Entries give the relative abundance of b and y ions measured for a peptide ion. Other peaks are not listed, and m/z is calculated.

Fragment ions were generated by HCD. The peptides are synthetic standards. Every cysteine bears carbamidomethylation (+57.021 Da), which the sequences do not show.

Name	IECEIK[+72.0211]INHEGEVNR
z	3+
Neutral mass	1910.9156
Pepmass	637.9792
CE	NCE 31
      m/z abundance       ion
  175.119       482        y1
  243.134       150        b2
  289.162        26        y2
  352.172        11      y6^2
  388.230        30        y3
  420.702        26      y7^2
  477.723        34      y8^2
  517.273        58        y4
  534.265        53      y9^2
  574.294       999        y5
  634.323        57     y10^2
  645.291        32        b5
  690.865        29     y11^2
  755.386        19     y12^2
  835.402        50     y13^2
  840.396        13        y7
  954.439       100        y8
 1067.523        16        y9
 1072.534         5        b8
 1267.639        14       y10

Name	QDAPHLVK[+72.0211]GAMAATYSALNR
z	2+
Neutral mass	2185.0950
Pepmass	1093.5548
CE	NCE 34
      m/z abundance       ion
  175.119       999        y1
  662.326       220        b6
  824.426       166        y7
  895.463       139        y8
 1097.541       190       y10
 1225.599       735       y12
 1425.715       835       y13
 1524.784       345       y14

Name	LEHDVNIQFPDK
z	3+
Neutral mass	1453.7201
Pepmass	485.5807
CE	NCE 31
      m/z abundance       ion
  147.113       398        y1
  180.100        43      y3^2
  190.600         2      b3^2
  243.134        59        b2
  248.114        34      b4^2
  253.634        62      y4^2
  262.140       216        y2
  297.648        28      b5^2
  317.663        24      y5^2
  354.669        99      b6^2
  359.193       999        y3
  374.205        26      y6^2
  380.193       130        b3
  411.211       149      b7^2
  475.241        27      b8^2
  495.220       235        b4
  506.261       779        y4
  538.275         2      y9^2
  594.288       329        b5
  606.804        23     y10^2
  634.320       212        y5
  708.331       737        b6
  747.404        60        y6
  821.415       157        b7
  861.446        26        y7
  949.474        41        b8

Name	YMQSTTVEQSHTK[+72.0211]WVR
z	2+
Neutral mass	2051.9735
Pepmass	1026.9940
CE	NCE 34
      m/z abundance       ion
  175.119       999        y1
  274.187       245        y2
  295.111       242        b2
  423.170       285        b3
  460.267       252        y3
  660.383       179        y4
  761.430       418        y5
  898.489       362        y6
  985.521       461        y7
 1113.580       606        y8
 1242.623       820        y9
 1442.739       322       y11
 1543.786       227       y12
 1630.818       175       y13

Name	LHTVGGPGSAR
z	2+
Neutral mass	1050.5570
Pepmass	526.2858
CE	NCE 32
      m/z abundance       ion
  175.119       221        y1
  246.156         2        y2
  251.150       999        b2
  283.158         3      b6^2
  301.156         7      y7^2
  333.188         4        y3
  352.198       276        b3
  390.210         3        y4
  439.230         3     b10^2
  451.266        26        b4
  469.744       249     y10^2
  487.262        76        y5
  544.284        78        y6
  565.309        18        b6
  601.305       291        y7
  662.362         6        b7
  700.374       400        y8
  801.421       803        y9
  806.416         5        b9
  938.480        13       y10

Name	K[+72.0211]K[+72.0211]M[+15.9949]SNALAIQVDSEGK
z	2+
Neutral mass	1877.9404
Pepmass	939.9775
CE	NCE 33
      m/z abundance       ion
  147.113       215        y1
  204.134       336        y2
  333.177       117        y3
  401.239       999        b2
  420.209       509        y4
  535.236       652        y5
  548.275       319        b3
  634.304       466        y6
  635.307       108        b4
  749.350        91        b5
  762.363       604        y7
  820.387       198        b6
  839.919        48     y15^2
  875.447       705        y8
  933.471        76        b7
  946.484       758        y9
 1004.508       140        b8
 1059.568       539       y10
 1117.592        82        b9
 1130.605       312       y11
 1244.648       162       y12
 1245.651        81       b10
 1331.680       459       y13
 1478.716       391       y14

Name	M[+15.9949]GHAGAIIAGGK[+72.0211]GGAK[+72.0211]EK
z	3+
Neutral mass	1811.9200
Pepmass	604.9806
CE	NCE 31
      m/z abundance       ion
  147.113        61        y1
  205.064        21        b2
  271.113         1      b6^2
  327.655         2      b7^2
  331.179         1      y6^2
  342.123         3        b3
  384.197         9      b8^2
  413.160        15        b4
  419.716         3      b9^2
  448.226         3     b10^2
  459.748         3      y8^2
  470.182         2        b5
  476.271        10        y3
  488.259         6      y9^2
  541.219        17        b6
  547.309         3        y4
  580.320         1     y11^2
  605.306       999     b13^2
  654.303        53        b7
  661.352        40        y6
  767.387        16        b8
  769.393         1     b16^2
  838.424         6        b9
  861.468         9        y7
  895.445         6       b10
  918.489         8        y8
  952.467         1       b11
  975.511        25        y9
 1046.548        17       y10